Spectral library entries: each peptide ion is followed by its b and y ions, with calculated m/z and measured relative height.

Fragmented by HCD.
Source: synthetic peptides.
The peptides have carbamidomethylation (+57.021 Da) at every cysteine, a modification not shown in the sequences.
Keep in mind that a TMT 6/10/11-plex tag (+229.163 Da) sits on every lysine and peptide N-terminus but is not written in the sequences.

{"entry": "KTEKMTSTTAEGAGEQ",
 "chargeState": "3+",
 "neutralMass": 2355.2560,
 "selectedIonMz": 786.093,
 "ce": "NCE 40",
 "ions": [[147.0764,100,"y1"],[276.1190,4,"y2"],[294.2177,2,"b1++"],[333.1405,4,"y3"],[409.2628,6,"b3++"],[587.4281,15,"b1"],[587.8918,19,"b4++"],[653.4120,18,"b5++"],[688.4758,2,"b2"],[703.9359,19,"b6++"],[747.4518,29,"b7++"],[797.9757,31,"b8++"],[848.4996,51,"b9++"],[884.0181,32,"b10++"],[948.5394,33,"b11++"],[977.0501,43,"b12++"],[1012.5687,11,"b13++"],[1041.0795,5,"b14++"],[1493.8965,3,"b7"]]}

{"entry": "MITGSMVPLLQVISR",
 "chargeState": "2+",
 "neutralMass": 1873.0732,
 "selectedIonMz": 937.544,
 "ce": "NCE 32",
 "ions": [[175.1190,18,"y1"],[262.1510,5,"y2"],[361.2107,83,"b1"],[375.2350,6,"y3"],[463.2951,2,"y8++"],[474.2948,68,"b2"],[575.3424,35,"b3"],[602.3621,6,"y5"],[632.3639,13,"b4"],[700.9001,2,"y13++"],[715.4461,5,"y6"],[719.3959,21,"b5"],[828.5302,2,"y7"],[850.4364,43,"b6"],[925.5829,76,"y8"],[949.5048,100,"b7"],[1024.6514,21,"y9"],[1155.6918,15,"y10"],[1159.6416,11,"b9"],[1242.7239,15,"y11"],[1272.7257,9,"b10"],[1299.7454,40,"y12"],[1400.7843,86,"b11"],[1499.8527,4,"b12"],[1513.8771,49,"y14"],[1612.9368,3,"b13"],[1699.9688,4,"b14"]]}

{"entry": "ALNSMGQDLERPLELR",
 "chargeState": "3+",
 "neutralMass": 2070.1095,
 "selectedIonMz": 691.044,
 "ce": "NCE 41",
 "ions": [[175.1190,96,"y1"],[288.2030,100,"y2"],[301.2073,45,"b1"],[314.1949,3,"y5++"],[392.2454,14,"y6++"],[414.2914,30,"b2"],[417.2456,6,"y3"],[456.7667,2,"y7++"],[513.3087,40,"y8++"],[528.3343,41,"b3"],[530.3297,6,"y4"],[570.8222,2,"y9++"],[615.3663,55,"b4"],[627.3824,61,"y5"],[634.8515,1,"y10++"],[663.3622,6,"y11++"],[722.8745,9,"b11++"],[728.8824,3,"y12++"],[746.4068,18,"b5"],[772.3985,4,"y13++"],[783.4835,4,"y6"],[803.4283,15,"b6"],[827.9429,5,"b13++"],[829.4200,6,"y14++"],[885.9620,9,"y15++"],[892.4641,20,"b14++"],[912.5261,3,"y7"],[931.4869,6,"b7"],[949.0062,8,"b15++"],[1025.6102,4,"y8"],[1046.5138,24,"b8"],[1159.5979,3,"b9"],[1288.6405,3,"b10"],[1456.7577,2,"y12"]]}

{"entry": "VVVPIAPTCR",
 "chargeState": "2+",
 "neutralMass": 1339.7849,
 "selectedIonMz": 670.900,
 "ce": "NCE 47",
 "ions": [[175.1190,33,"y1"],[329.2386,100,"b1"],[335.1496,7,"y2"],[428.3070,68,"b2"],[436.1973,1,"y3"],[527.3754,48,"b3"],[533.2501,12,"y4"],[604.2872,6,"y5"],[624.4282,2,"b4"],[717.3712,2,"y6"],[737.5123,3,"b5"],[808.5494,1,"b6"],[814.4240,12,"y7"],[913.4924,2,"y8"],[1012.5608,3,"y9"]]}

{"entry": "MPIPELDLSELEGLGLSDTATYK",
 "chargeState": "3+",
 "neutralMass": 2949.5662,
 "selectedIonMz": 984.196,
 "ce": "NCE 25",
 "ions": [[361.2107,13,"b1"],[376.2757,66,"y1"],[539.3391,43,"y2"],[571.3475,87,"b3"],[592.8217,4,"y9++"],[640.3867,50,"y3"],[711.4238,27,"y4"],[742.3957,4,"y12++"],[797.4429,12,"b5"],[812.4716,29,"y5"],[910.5269,17,"b6"],[927.4985,49,"y6"],[1014.5305,100,"y7"],[1025.5538,28,"b7"],[1127.6146,27,"y8"],[1138.6379,34,"b8"],[1184.6360,85,"y9"],[1225.6699,18,"b9"],[1297.7201,7,"y10"],[1354.7416,52,"y11"],[1467.7966,14,"b11"],[1483.7842,7,"y12"],[1596.8392,19,"b12"],[1653.8607,8,"b13"],[1766.9447,9,"b14"]]}

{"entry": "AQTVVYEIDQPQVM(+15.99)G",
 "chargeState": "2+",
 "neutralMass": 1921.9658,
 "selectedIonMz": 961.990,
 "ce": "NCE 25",
 "ions": [[223.0747,15,"y2"],[322.1431,25,"y3"],[429.2659,2,"b2"],[530.3136,3,"b3"],[547.2545,100,"y5"],[629.3820,16,"b4"],[675.3130,2,"y6"],[728.4504,28,"b5"],[790.3400,2,"y7"],[891.5137,18,"b6"],[1020.5563,27,"b7"],[1133.6404,20,"b8"],[1248.6674,21,"b9"],[1376.7260,62,"b10"],[1601.8373,4,"b12"]]}

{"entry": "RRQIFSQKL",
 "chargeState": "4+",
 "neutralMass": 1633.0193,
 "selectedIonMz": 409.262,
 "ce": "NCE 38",
 "ions": [[132.1019,46,"y1"],[193.6393,2,"b1++"],[224.1485,26,"b3+++"],[261.8432,14,"b4+++"],[271.6898,12,"b2++"],[310.8660,16,"b5+++"],[335.7191,20,"b3++"],[339.8767,26,"b6+++"],[352.7289,2,"y4++"],[382.5629,25,"b7+++"],[386.2713,7,"b1"],[392.2612,19,"b4++"],[465.7954,24,"b5++"],[489.3598,100,"y2"],[501.6488,15,"b8+++"],[509.3114,97,"b6++"],[573.3407,41,"b7++"],[617.4184,5,"y3"],[704.4504,4,"y4"],[1145.6741,4,"b7"]]}

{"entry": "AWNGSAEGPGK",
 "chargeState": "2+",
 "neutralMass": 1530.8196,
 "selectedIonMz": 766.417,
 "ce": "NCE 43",
 "ions": [[301.2073,100,"b1"],[376.2757,25,"y1"],[433.2972,9,"y2"],[487.2866,26,"b2"],[530.3500,47,"y3"],[587.3714,76,"y4"],[601.3296,22,"b3"],[658.3510,15,"b4"],[716.4140,17,"y5"],[745.3831,31,"b5"],[787.4511,19,"y6"],[816.4202,12,"b6"],[931.5046,20,"y8"],[945.4628,25,"b7"],[1002.4843,8,"b8"],[1045.5476,8,"y9"]]}

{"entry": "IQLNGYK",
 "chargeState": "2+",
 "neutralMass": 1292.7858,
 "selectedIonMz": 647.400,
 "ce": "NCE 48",
 "ions": [[343.2543,99,"b1"],[376.2757,47,"y1"],[471.3128,100,"b2"],[539.3391,17,"y2"],[584.3969,19,"b3"],[596.3605,30,"y3"],[698.4398,21,"b4"],[710.4034,25,"y4"],[755.4613,13,"b5"],[823.4875,14,"y5"],[918.5247,3,"b6"],[951.5461,6,"y6"]]}